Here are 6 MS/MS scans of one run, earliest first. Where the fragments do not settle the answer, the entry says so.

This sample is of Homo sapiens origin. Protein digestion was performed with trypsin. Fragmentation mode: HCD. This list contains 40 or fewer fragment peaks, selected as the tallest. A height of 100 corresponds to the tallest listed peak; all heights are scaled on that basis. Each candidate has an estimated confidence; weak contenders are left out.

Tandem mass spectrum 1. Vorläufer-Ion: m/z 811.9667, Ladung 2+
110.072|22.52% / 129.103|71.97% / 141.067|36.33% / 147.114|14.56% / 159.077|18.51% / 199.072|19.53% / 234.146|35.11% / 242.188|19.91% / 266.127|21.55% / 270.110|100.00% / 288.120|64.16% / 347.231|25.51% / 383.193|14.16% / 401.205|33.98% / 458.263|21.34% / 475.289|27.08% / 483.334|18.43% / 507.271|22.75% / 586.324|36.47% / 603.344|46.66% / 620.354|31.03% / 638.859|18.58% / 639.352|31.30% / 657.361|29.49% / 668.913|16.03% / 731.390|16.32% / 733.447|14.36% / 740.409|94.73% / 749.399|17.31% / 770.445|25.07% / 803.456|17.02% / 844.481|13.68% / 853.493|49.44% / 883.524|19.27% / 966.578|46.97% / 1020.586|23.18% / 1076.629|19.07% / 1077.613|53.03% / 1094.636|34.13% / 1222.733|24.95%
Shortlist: {"ASELKQLIHQQLSK": "99%"}
Chemical formula: C71H123N21O22
Intensity explained: 90%
Bonds covered: 12 of 13
From protein: Centrosomal protein of 76 kDa (CEP76, Q8TAP6)
Fragment assignments: 110.072 is immonium H | 129.103 is y1-H2O | 141.067 is b2-H2O | 147.114 is y1 | 159.077 is b2 | 234.146 is y2 | 242.188 is int. LK | 266.127 is int. HQ | 270.110 is b3-H2O | 288.120 is b3 | 347.231 is y3 | 383.193 is b4-H2O | 401.205 is b4 | 458.263 is y4-NH3 | 475.289 is y4 | 483.334 is int. LKQL | 507.271 is int. IHQQ | 586.324 is y5-NH3 | 603.344 is y5 | 638.859 is b11++ | 639.352 is b6-H2O | 657.361 is b6 | 740.409 is y6 | 770.445 is b7 | 803.456 is parent-NH3++ | 853.493 is y7 | 883.524 is b8 | 966.578 is y8 | 1020.586 is b9 | 1076.629 is y9-H2O | 1077.613 is y9-NH3 | 1094.636 is y9 | 1222.733 is y10

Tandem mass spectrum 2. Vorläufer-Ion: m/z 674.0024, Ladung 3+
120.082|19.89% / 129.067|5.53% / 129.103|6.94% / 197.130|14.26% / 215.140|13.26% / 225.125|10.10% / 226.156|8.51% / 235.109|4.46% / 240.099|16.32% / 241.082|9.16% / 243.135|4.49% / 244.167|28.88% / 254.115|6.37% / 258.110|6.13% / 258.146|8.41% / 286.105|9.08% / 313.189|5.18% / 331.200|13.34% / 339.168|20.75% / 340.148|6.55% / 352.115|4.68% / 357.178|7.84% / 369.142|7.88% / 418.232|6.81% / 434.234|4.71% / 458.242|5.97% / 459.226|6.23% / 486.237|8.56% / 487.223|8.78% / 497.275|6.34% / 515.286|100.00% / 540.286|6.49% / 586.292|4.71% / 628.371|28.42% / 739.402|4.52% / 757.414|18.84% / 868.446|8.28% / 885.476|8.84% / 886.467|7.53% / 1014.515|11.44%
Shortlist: {"ELNFVTDSVEQELPSSPK as its M+1 isotope": "85%", "something else": "15%"}
Chemical formula: C88H139N21O33
Intensity explained: 81%
Bonds covered: 10 of 17
From protein: Centrosomal protein of 76 kDa (CEP76, Q8TAP6)
Fragment assignments: 120.082 is immonium F | 129.103 is y1-H2O | 215.140 is a2 | 225.125 is b2-H2O | 226.156 is y2-H2O | 240.099 is int. EQ-H2O | 243.135 is b2 | 244.167 is y2 | 258.110 is int. EQ | 258.146 is y5++ | 313.189 is y3-H2O | 331.200 is y3 | 339.168 is b3-H2O | 357.178 is b3 | 418.232 is y4 | 434.234 is y8-H2O++ | 486.237 is b4-H2O | 487.223 is b4-NH3 | 497.275 is y5-H2O | 515.286 is y5 | 586.292 is b5-NH3 | 628.371 is y6 | 739.402 is y7-H2O | 757.414 is y7 | 868.446 is y8-NH3 | 885.476 is y8 | 1014.515 is y9

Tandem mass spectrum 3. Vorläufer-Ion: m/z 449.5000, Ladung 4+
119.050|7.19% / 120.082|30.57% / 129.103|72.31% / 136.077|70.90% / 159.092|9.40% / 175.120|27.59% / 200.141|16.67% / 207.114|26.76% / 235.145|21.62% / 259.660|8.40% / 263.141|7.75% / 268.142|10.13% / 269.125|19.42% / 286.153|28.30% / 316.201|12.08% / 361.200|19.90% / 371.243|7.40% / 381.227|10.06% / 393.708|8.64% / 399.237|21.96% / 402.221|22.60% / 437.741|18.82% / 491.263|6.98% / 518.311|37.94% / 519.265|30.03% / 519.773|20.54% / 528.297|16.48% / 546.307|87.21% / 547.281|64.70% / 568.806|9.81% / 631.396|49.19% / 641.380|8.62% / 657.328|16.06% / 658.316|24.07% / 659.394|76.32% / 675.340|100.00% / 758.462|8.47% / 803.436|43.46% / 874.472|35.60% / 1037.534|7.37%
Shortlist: {"ERLFLVYAKQWWR": "90%"}
Chemical formula: C88H127N23O18
Intensity explained: 84%
Bonds covered: 11 of 12
From protein: Centrosomal protein of 76 kDa (CEP76, Q8TAP6)
Fragment assignments: 120.082 is immonium F | 136.077 is immonium Y | 159.092 is immonium W | 175.120 is y1 | 200.141 is int. AK | 235.145 is int. VY-CO | 263.141 is int. VY | 268.142 is b2-H2O | 269.125 is b2-NH3 | 286.153 is b2 | 361.200 is y2 | 371.243 is a3 | 381.227 is b3-H2O | 393.708 is y5-NH3++ | 399.237 is b3 | 402.221 is y5++ | 437.741 is y6++ | 491.263 is int. YAKQ | 518.311 is a4 | 528.297 is b4-H2O | 546.307 is b4 | 547.281 is y3 | 568.806 is y8++ | 631.396 is a5 | 641.380 is b5-H2O | 657.328 is y4-H2O | 658.316 is y4-NH3 | 659.394 is b5 | 675.340 is y4 | 758.462 is b6 | 803.436 is y5 | 874.472 is y6 | 1037.534 is y7

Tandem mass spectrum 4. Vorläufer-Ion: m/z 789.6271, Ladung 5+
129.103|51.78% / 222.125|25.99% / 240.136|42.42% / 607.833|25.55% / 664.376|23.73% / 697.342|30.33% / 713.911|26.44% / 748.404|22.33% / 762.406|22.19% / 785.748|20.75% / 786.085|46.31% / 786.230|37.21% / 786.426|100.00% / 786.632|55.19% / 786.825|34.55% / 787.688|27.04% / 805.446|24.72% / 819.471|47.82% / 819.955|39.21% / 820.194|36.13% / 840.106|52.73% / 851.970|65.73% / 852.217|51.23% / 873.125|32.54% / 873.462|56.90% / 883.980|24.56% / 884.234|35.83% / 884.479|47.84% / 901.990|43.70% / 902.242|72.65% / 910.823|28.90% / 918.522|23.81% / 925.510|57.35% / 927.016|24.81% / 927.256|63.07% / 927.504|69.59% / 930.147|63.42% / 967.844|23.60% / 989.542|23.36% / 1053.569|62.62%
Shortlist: {"[Gln->pyro-Glu]-QKTAEKERLFLVYAKQWWREYLQIRPSHNSR": "60%", "something else": "40%"}
Fragment assignments: 222.125 is b2-H2O | 240.136 is b2 | 607.833 is b10++ | 664.376 is b11++ | 697.342 is y6 | 713.911 is b12++ | 785.748 is y18+++ | 786.085 is y18+++ iso1 | 786.426 is y18+++ iso2 | 840.106 is y19+++ | 873.125 is y20+++ | 873.462 is y20+++ iso1 | 910.823 is y21+++

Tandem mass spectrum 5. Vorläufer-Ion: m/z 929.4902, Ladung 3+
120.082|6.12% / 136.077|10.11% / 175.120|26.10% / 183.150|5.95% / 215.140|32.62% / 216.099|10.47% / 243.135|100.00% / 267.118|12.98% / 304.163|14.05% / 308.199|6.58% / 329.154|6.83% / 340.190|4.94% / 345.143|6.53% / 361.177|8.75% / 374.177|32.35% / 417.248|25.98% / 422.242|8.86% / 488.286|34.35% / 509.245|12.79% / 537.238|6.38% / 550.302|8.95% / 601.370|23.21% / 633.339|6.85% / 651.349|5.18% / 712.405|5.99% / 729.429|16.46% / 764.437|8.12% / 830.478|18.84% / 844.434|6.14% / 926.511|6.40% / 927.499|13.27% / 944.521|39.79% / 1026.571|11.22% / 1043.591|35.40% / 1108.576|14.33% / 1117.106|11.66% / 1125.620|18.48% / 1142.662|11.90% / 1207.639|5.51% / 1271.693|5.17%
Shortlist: {"LEMYPPLNQTLSQEVVNTQLALER": "99%"}
Chemical formula: C122H200N32O40S
Intensity explained: 88%
Bonds covered: 15 of 23
From protein: Centrosomal protein of 76 kDa (CEP76, Q8TAP6)
Fragment assignments: 136.077 is immonium Y | 175.120 is y1 | 215.140 is a2 | 216.099 is int. SQ | 243.135 is b2 | 304.163 is y2 | 308.199 is int. PPL | 345.143 is int. SQE | 374.177 is b3 | 417.248 is y3 | 422.242 is int. PPLN | 488.286 is y4 | 509.245 is a4 | 537.238 is b4 | 550.302 is int. PPLNQ | 601.370 is y5 | 651.349 is int. PPLNQT | 712.405 is y6-NH3 | 729.429 is y6 | 830.478 is y7 | 844.434 is b7 | 926.511 is y8-H2O | 927.499 is y8-NH3 | 944.521 is y8 | 1026.571 is y9-NH3 | 1043.591 is y9 | 1117.106 is y20-NH3++ | 1125.620 is y20++ | 1142.662 is y10 | 1271.693 is y11

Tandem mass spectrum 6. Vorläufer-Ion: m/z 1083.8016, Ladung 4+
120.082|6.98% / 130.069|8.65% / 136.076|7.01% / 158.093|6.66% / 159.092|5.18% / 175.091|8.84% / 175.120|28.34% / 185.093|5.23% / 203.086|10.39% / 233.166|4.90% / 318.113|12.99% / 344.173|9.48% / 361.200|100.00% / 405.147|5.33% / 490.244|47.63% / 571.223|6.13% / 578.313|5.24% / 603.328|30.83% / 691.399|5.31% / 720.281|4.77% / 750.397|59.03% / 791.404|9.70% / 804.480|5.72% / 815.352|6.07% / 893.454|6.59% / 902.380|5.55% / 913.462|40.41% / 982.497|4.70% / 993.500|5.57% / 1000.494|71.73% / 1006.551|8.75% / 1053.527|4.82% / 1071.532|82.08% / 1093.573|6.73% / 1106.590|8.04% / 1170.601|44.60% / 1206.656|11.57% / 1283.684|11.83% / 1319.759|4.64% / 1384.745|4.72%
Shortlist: {"MADSTTMLSISDPIHMVLIKTDIFGETTLVASYFLEWR": "90%"}
Chemical formula: C196H307N45O59S3
Intensity explained: 84%
Bonds covered: 14 of 37
From protein: Centrosomal protein of 76 kDa (CEP76, Q8TAP6)
Fragment assignments: 120.082 is immonium F | 136.076 is immonium Y | 158.093 is y1-NH3 | 159.092 is immonium W | 175.091 is a2 | 175.120 is y1 | 203.086 is b2 | 318.113 is b3 | 344.173 is y2-NH3 | 361.200 is y2 | 405.147 is b4 | 490.244 is y3 | 578.313 is int. PIHMV | 603.328 is y4 | 691.399 is int. PIHMVL | 750.397 is y5 | 913.462 is y6 | 1000.494 is y7 | 1053.527 is y8-H2O | 1071.532 is y8 | 1170.601 is y9 | 1283.684 is y10 | 1384.745 is y11